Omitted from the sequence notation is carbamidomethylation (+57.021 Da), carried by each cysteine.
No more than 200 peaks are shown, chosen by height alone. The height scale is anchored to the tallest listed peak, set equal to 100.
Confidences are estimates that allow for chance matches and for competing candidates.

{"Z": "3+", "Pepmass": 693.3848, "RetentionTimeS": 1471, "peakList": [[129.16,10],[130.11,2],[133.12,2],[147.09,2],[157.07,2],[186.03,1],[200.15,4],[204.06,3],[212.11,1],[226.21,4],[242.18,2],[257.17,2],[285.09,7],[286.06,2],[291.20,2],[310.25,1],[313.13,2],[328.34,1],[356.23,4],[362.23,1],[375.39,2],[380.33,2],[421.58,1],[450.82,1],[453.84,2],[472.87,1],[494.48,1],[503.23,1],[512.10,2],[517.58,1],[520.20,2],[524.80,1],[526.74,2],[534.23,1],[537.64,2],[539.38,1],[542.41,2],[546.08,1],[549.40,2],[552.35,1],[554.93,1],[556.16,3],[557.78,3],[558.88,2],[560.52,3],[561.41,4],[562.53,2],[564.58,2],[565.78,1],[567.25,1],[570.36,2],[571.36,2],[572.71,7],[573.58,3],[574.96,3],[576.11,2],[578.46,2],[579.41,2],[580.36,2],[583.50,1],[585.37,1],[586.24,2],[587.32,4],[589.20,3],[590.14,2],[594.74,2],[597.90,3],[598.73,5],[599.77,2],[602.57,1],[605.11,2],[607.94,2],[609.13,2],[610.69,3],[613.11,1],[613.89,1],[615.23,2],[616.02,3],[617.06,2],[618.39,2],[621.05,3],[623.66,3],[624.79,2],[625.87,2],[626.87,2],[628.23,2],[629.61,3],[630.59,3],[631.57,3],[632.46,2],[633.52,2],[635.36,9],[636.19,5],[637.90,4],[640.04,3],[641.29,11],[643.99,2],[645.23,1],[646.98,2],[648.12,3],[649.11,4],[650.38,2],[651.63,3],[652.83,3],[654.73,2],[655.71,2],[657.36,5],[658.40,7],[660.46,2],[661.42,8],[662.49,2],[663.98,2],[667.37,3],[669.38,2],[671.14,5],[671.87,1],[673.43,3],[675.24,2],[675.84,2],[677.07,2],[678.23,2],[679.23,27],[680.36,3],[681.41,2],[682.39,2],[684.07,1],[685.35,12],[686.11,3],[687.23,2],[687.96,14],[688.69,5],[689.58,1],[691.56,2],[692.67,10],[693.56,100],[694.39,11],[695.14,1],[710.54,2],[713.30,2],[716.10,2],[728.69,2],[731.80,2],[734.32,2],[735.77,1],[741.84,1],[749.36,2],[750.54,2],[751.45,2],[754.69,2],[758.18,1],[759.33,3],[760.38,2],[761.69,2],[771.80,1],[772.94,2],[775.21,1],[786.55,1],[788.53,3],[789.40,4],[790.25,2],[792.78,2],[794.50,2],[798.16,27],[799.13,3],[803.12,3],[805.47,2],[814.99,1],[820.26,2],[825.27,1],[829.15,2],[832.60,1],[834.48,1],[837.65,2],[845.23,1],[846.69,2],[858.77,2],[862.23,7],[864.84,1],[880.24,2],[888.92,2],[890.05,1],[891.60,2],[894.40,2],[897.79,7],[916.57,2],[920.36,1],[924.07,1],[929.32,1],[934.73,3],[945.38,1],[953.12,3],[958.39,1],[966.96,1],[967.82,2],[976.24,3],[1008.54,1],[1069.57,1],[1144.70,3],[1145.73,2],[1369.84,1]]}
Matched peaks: 147.09 -> y(1), 204.06 -> y(2), 291.20 -> y(3), 362.23 -> y(4), 805.47 -> y(8), 1144.70 -> y(11), 572.71 -> y(11)++, 685.35 -> y(13)++, 798.16 -> y(15)++, 862.23 -> y(16)++, 897.79 -> y(17)++, 641.29 -> y(18)+++, 157.07 -> b(1), 285.09 -> b(2), 356.23 -> b(3), 934.73 -> b(8), 673.43 -> y(7)-H2O, 129.16 -> a(1) or y(1)-H2O
Top candidate: (carb)-IQAKPKPKPNQNLSEASGK - 0.85
PTMs: carbamylation on the N-terminus
Chemical formula: C89H152N28O29
Monoisotopic mass: 2077.1280 Da
Error: +2.2 ppm
Explained intensity: 17%
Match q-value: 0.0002
Protein's organism: Mus musculus

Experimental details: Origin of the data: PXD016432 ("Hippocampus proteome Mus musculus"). This sample is of Mus musculus origin. Proteins were subjected to digestion with trypsin. MS instrument: Orbitrap Fusion ETD | fragmentation: HCD. Fragment tolerance: 0.5 m/z.